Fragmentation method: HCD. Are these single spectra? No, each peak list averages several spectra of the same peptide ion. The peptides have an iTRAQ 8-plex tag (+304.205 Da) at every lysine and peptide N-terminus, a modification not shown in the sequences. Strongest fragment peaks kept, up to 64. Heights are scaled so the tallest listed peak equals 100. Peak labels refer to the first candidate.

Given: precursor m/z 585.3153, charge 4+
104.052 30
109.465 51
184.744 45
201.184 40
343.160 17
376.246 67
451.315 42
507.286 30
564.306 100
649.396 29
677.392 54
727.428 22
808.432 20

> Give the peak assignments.
y1 451.315; y3 727.428; b1 376.246; b2 507.286; b3 564.306; b4 677.392; b5 808.432; a4 649.396; int IND 343.160; imm M 104.052

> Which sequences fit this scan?
1) AMGIMNSFINDIFEK: 0.99

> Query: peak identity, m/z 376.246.
Identity of m/z 376.246: b1 - the first residue (A), charge 1+.

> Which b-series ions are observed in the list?
b1, b2, b3, b4 and b5.

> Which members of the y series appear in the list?
y1 and y3.